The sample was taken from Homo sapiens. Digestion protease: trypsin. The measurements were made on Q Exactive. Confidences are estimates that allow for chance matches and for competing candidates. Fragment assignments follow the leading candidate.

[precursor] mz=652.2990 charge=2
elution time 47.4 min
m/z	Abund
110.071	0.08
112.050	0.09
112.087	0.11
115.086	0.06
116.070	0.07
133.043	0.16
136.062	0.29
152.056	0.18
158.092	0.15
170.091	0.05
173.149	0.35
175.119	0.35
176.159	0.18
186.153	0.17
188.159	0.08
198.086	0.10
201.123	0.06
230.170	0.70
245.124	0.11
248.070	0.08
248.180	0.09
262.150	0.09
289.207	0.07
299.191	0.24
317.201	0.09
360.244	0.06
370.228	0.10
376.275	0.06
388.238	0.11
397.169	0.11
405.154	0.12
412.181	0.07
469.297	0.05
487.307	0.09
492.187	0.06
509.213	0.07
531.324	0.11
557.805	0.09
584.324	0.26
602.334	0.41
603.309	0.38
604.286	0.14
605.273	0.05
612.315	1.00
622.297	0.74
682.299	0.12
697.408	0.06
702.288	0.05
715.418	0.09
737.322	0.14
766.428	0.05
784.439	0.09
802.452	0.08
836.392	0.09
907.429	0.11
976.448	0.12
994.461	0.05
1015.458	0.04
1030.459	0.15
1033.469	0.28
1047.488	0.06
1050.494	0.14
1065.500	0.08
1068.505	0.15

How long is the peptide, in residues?
9 amino acid residues.

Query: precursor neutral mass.
By the relation M = (m/z − 1.00728) × 2, M is 1302.583 Da.

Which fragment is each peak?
{"y1 +R": 175.119, "y2 +S": 262.150, "y4 +SC(+57.02)": 509.213, "y5 +L": 622.297, "y6 +D": 737.322, "y7 +V": 836.392, "y8 +A": 907.429, "b1 +(+229.16)-S(+79.97)": 397.169, "b4 +AVD": 682.299, "y1-NH3": 158.092, "y2-NH3": 245.124, "y3-NH3": 405.154, "y4-NH3": 492.187, "y5-H2O": 604.286, "y5-NH3": 605.273, "b2-H3PO4": 370.228, "b3-H3PO4": 469.297, "b4-H3PO4": 584.324, "b5-H3PO4": 697.408, "b6-H3PO4": 784.439, "prec-H3PO4^2": 603.309, "imm R-NH3": 112.087, "imm C(cam)": 133.043, "whole tag": 230.170}

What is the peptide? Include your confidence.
{"(+229.16)-S(+79.97)AVDLSC(+57.02)SR": "secure, 99%"}

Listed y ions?
y1, y2, y4, y5, y6, y7 and y8.

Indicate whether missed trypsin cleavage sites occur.
None present.